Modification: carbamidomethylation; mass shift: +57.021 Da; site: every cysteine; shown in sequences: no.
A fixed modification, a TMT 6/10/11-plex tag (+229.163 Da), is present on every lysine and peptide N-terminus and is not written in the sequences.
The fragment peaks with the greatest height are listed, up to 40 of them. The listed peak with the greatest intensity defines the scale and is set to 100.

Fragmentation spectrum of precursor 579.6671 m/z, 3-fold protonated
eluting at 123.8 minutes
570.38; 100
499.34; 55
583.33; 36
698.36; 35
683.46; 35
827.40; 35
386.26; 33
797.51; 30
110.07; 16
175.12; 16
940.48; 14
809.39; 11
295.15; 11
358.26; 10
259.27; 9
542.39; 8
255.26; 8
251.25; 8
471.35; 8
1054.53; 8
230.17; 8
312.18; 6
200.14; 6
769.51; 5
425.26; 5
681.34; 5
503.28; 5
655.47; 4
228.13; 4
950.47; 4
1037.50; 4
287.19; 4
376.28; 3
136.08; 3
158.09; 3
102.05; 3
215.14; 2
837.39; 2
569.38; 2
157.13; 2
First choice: GVIALNLEDGTIHR [99%]
Modifications: only the fixed ones | Monoisotopic mass: 1735.9784 Da | Precursor mass error: +0.6 ppm | Bond coverage: 12 of 13 | Source protein: Succinate dehydrogenase (Ubiquinone) flavoprotein subunit (MGAL_10B018239, A0A8B6D2H6) | Location: 236-249 | Protein's organism: Mytilus galloprovincialis | Order not fixed by the main ion series: G10-T11
Ion assignments: 175.12 = y(1); 312.18 = y(2); 425.26 = y(3); 583.33 = y(5); 698.36 = y(6); 827.40 = y(7); 940.48 = y(8); 1054.53 = y(9); 287.19 = b(1); 386.26 = b(2); 499.34 = b(3); 570.38 = b(4); 683.46 = b(5); 797.51 = b(6); 158.09 = y(1)-NH3; 295.15 = y(2)-NH3; 681.34 = y(6)-NH3; 809.39 = y(7)-H2O; 1037.50 = y(9)-NH3; 358.26 = a(2); 471.35 = a(3); 542.39 = a(4); 655.47 = a(5); 769.51 = a(6); 200.14 = int LN-CO; 215.14 = int TI; 228.13 = int LN; 102.05 = E immonium; 110.07 = H immonium; 230.17 = cleaved tag

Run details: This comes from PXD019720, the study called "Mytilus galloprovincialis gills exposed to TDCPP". Origin (species): Mytilus galloprovincialis. Experimental condition: run type: fraction series; material: gills; mixed conditions: control, solvent control (acetone) and TDCPP 10 µg/L at 7 and 28 days; extract: high pH reversed-phase peptide fraction; fraction: fraction 4. Digested with trypsin. The data come from LTQ Orbitrap Elite.